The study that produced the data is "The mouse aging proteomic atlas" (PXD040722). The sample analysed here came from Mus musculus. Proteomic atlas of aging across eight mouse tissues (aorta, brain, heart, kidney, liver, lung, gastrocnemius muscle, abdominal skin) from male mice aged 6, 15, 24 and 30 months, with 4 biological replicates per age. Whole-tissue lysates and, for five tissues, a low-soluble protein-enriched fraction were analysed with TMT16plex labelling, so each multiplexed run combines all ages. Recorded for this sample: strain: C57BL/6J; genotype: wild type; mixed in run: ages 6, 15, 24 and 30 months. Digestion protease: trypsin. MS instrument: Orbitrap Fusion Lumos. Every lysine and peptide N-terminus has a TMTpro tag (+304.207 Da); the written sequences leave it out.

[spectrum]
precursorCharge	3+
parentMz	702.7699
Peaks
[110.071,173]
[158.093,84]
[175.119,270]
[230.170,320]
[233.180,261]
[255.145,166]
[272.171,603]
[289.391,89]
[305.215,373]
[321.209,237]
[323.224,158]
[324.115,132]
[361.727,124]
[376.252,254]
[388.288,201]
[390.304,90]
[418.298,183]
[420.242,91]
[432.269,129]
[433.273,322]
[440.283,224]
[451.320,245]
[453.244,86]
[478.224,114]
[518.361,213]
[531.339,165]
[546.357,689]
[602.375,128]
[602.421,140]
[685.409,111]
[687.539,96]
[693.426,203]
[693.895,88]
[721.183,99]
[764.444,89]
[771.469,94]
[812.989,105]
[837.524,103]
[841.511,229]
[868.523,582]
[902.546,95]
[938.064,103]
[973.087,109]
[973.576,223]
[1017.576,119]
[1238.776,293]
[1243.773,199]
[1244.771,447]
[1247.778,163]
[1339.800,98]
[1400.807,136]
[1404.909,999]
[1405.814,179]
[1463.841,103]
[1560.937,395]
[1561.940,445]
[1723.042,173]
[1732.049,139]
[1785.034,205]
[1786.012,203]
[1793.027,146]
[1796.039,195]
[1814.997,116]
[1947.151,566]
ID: AGLPYKPSTVVIPR
Conf.: 99%
Share of listed intensity explained: 37% | Bonds covered: 7 of 13 | Protein match: Claudin-15 (Cldn15, Q9Z0S5) | Organism: Mus musculus | Residues whose order the peaks leave open: P4-K6, S8-I12
What each peak is: y1-NH3 at 158.093, y1 at 175.119, y2-NH3 at 255.145, y2 at 272.171, whole tag at 305.215, b1 at 376.252, b2 at 433.273, a3 at 518.361, b3 at 546.357, int(PYK) at 693.426, y7 at 771.469, y12 2+ at 837.524, y8 at 868.523, b6 at 1238.776, y11 at 1560.937, y11 isotope at 1561.940